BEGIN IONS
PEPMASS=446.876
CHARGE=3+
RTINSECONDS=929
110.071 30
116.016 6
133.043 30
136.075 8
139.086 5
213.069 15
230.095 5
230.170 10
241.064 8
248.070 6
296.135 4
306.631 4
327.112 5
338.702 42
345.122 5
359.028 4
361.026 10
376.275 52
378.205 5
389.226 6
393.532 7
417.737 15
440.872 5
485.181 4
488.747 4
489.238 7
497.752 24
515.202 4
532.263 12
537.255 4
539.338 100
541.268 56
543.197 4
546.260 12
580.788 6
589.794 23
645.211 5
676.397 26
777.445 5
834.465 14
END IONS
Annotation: 110.07 = immonium H; 133.04 = a1+; 136.08 = immonium Y; 230.10 = a2+; 230.17 = whole tag; 248.07 = SC(+57.02) internal; 296.14 = GTH internal; 327.11 = b3-H2O+; 338.70 = y3++; 345.12 = b3+; 376.28 = y1+; 389.23 = y4++; 393.53 = y8+++; 417.74 = y5++; 440.87 = p-H2O+++; 488.75 = y6-H2O++; 489.24 = y6-NH3++; 497.75 = y6++; 532.26 = y7-H2O++; 539.34 = y2+; 541.27 = y7++; 580.79 = y8-H2O++; 589.79 = y8++; 645.21 = b6-H2O+; 676.40 = y3+; 777.45 = y4+; 834.47 = y5+
Candidates:
- C(+57.02)PSC(+57.02)GTHYK(+229.16) 99%
Molecular formula: C53[13C]4H88N15[15N]O17S2; Monoisotopic mass: 1337.6059 Da; Matched intensity: 86%; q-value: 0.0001; Organism: Felis catus; Neutral mass: 1337.606 Da; Order taken from the database: none

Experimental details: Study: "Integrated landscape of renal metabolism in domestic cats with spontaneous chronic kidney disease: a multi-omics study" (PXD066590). Taxonomy: Felis catus. The sample: material: kidney medulla. The proteins were cleaved with trypsin. The mass spectrometer used for acquisition was Orbitrap Fusion Lumos.